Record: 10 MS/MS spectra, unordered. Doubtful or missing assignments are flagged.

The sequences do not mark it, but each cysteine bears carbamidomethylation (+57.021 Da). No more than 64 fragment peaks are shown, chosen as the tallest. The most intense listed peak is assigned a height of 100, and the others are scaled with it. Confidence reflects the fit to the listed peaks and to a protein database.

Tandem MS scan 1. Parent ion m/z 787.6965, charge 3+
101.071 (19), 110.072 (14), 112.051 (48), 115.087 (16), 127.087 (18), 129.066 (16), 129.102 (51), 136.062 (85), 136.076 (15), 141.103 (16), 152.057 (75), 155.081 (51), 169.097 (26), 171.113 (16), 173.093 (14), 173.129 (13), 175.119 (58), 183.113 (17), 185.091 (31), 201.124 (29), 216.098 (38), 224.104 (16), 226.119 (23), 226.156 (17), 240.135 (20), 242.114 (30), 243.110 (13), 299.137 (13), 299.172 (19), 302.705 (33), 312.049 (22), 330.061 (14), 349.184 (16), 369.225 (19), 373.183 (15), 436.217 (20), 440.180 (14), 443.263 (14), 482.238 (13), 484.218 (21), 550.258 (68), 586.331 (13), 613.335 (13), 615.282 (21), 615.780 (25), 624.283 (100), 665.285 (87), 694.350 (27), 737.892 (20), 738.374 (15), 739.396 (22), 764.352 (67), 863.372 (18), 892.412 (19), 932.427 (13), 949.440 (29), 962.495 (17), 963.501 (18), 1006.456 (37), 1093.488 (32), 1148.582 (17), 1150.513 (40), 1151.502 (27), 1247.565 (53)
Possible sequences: no confident match

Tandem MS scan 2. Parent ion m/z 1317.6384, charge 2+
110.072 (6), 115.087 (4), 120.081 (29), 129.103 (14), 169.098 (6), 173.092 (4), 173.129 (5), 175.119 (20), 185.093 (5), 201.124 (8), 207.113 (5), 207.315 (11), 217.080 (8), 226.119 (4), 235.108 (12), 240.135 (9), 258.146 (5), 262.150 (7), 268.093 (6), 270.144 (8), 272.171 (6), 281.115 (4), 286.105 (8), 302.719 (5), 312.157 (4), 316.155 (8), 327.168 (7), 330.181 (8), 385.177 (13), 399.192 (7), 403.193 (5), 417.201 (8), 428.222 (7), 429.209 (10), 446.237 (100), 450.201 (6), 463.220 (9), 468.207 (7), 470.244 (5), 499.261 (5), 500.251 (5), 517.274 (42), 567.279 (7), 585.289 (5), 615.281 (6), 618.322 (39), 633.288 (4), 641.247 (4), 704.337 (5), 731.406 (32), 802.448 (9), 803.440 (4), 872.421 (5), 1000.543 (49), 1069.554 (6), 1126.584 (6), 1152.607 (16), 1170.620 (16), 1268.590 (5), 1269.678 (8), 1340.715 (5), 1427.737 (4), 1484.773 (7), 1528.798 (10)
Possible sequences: no confident match

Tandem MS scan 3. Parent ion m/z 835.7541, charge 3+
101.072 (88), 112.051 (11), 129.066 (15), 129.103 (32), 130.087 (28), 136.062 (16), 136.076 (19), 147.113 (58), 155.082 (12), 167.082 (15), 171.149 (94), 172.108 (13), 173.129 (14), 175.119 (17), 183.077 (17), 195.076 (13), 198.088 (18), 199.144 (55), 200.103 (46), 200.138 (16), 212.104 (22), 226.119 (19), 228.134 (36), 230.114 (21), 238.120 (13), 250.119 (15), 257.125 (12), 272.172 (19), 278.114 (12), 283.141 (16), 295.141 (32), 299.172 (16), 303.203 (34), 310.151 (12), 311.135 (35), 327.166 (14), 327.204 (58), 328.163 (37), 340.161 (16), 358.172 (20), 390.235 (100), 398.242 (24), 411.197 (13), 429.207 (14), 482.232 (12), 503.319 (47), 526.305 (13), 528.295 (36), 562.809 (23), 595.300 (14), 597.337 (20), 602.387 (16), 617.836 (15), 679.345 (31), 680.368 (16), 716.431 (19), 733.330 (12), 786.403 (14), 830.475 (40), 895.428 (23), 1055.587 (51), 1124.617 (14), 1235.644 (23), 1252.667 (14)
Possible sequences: unknown

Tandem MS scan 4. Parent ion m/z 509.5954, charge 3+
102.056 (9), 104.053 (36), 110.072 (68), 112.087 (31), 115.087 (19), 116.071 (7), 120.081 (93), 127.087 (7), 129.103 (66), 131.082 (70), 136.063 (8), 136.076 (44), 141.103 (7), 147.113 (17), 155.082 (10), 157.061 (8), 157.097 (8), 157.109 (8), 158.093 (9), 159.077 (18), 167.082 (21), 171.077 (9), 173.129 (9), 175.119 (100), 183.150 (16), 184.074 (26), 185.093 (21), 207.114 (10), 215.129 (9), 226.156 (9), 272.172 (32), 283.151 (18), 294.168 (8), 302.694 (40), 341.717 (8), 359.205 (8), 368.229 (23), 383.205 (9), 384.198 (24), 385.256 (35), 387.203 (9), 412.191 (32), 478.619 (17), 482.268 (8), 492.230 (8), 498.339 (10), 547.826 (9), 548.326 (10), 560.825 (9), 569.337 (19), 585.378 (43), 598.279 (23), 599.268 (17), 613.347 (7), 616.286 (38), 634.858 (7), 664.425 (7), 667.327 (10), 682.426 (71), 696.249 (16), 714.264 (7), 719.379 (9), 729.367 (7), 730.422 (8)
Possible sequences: not identified

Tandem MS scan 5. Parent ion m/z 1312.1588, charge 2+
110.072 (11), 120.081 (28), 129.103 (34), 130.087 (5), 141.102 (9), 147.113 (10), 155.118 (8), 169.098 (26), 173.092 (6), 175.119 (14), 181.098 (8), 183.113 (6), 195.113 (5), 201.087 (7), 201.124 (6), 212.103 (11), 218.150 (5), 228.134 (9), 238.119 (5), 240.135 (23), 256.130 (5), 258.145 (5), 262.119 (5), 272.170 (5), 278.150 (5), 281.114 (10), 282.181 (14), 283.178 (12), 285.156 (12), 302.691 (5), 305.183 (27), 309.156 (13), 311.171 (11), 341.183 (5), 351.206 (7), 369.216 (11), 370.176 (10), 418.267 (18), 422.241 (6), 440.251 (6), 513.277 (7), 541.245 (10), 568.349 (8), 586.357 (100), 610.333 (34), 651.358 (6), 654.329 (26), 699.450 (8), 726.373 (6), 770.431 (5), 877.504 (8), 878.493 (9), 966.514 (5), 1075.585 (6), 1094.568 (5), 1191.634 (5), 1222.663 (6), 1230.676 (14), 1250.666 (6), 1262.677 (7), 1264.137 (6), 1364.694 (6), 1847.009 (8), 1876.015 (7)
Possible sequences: unknown

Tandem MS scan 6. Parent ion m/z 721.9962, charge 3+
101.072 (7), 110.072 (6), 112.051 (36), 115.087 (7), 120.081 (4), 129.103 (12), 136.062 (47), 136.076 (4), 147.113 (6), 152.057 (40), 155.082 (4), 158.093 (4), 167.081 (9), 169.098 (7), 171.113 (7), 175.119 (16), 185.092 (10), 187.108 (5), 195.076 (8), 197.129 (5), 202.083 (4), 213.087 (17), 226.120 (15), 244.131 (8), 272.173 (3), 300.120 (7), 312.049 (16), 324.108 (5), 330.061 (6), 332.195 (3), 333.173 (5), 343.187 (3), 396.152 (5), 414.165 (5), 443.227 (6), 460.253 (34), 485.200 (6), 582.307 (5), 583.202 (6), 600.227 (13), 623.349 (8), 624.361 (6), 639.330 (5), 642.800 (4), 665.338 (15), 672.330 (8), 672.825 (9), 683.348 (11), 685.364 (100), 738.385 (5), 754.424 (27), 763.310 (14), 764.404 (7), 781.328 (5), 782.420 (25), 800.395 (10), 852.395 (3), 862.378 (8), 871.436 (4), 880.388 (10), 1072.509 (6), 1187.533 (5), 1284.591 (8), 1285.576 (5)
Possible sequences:
1. S(ph)RPSTATVPDSNADPQPSTR (low)
2. SRPS(ph)TATVPDSNADPQPSTR (very low)
3. SRPST(ph)ATVPDSNADPQPSTR (very low)
Too few site-determining ions to place the modification firmly.
Peak labels for the first candidate: immonium Q = 101.07, y1-NH3 = 158.09, int(PS-H2O) = 167.08, y1 = 175.12, int(PS) = 185.09, int(VP) = 197.13, b3-H2O²⁺ = 202.08, int(PD) = 213.09, int(PQ) = 226.12, int(PDS) = 300.12, b2 = 324.11, y6²⁺ = 343.19, int(PDSN) = 414.17, y4-NH3 = 443.23, y4 = 460.25, int(PDSNA) = 485.20, b6-H3PO4 = 582.31, int(PDSNAD) = 600.23, y12²⁺ = 642.80, b7-H3PO4 = 683.35, y6 = 685.36, b7-H2O = 763.31, b7 = 781.33, b8-H3PO4 = 782.42, y7 = 800.40, b17-H3PO4²⁺ = 852.40, b8-H2O = 862.38, y8 = 871.44, b8 = 880.39, y10 = 1072.51, y11 = 1187.53, y12 = 1284.59, y12 M+1 = 1285.58

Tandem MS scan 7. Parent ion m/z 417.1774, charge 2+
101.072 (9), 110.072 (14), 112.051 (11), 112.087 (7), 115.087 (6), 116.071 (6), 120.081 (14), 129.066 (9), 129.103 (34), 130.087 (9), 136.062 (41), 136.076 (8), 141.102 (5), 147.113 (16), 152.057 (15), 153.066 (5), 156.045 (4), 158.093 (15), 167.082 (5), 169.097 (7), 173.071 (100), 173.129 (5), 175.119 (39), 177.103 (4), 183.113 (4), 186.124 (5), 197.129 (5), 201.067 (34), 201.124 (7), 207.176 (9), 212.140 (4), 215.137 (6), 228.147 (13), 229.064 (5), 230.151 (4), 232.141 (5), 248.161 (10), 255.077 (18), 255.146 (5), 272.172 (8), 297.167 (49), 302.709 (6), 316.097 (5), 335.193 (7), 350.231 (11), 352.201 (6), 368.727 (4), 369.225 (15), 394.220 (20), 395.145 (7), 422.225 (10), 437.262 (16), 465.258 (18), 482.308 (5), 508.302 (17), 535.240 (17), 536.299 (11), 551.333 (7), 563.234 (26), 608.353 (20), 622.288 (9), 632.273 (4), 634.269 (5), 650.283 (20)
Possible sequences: no confident match

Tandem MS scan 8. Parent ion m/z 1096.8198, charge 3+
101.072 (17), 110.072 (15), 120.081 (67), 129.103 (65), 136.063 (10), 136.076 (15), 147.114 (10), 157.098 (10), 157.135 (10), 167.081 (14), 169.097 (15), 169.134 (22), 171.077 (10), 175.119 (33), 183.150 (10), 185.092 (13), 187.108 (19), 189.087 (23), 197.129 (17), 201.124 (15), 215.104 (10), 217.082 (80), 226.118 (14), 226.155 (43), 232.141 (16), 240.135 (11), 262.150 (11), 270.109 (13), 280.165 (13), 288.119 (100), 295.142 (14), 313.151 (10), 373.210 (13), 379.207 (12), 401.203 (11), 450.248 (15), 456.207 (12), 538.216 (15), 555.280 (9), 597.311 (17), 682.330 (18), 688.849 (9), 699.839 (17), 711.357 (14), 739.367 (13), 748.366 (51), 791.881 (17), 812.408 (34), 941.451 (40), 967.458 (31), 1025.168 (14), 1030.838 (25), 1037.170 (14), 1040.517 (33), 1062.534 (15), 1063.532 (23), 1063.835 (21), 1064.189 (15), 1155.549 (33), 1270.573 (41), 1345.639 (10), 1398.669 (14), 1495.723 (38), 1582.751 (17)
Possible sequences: unassigned

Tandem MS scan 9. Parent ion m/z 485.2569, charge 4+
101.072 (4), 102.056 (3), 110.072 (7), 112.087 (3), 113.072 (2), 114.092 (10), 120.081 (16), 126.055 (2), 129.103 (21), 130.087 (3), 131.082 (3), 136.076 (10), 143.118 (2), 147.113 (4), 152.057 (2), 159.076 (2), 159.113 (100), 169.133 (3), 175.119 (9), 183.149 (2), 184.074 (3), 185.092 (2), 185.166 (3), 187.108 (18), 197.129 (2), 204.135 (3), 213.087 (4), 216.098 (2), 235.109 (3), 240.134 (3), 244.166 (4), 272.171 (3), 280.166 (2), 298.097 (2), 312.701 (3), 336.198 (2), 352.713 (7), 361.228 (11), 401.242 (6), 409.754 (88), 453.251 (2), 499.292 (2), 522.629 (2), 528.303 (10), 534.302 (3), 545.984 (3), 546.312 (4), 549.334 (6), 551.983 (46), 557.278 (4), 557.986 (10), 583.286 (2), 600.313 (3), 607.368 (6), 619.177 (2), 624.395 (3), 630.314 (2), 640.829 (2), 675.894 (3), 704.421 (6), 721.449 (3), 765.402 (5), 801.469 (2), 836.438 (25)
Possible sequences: no confident match

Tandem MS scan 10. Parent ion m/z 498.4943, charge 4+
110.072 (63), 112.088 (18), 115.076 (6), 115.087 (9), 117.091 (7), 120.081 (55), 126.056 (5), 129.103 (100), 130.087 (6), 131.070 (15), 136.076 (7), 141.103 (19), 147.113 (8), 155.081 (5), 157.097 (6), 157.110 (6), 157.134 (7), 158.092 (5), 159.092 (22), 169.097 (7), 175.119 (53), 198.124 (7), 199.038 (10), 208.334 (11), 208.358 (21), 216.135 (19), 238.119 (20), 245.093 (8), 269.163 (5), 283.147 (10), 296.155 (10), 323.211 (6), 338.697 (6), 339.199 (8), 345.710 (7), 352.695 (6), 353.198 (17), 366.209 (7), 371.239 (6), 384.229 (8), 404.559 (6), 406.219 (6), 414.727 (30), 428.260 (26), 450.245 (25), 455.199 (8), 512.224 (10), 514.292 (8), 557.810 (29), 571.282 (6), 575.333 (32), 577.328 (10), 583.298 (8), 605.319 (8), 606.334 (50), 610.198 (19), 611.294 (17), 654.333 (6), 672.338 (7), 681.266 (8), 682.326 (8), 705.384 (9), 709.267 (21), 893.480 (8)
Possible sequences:
1. RNS(ph)DGVAPSKAPAQGSGRR (high)
Precursor error: -0.7 ppm | Stretches of unproven order: R1-G5, P12-S16, G17-R18
Peak labels: immonium R-NH3 = 112.09, y3³⁺ = 130.09, y1-H2O = 157.11, y1-NH3 = 158.09, y1 = 175.12, int(APSK) = 384.23, y12³⁺ = 404.56, y8-NH3²⁺ = 406.22, y8²⁺ = 414.73, y9²⁺ = 450.25, b4-H3PO4 = 455.20, b5-H3PO4 = 512.22, y10²⁺ = 514.29, y11²⁺ = 557.81, y12²⁺ = 606.33, b5 = 610.20, b6-H3PO4 = 611.29, a6 = 681.27, b7-H3PO4 = 682.33, b6 = 709.27

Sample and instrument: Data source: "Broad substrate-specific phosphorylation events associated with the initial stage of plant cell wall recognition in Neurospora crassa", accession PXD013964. The biological material was derived from Neurospora crassa. MS used: Q Exactive.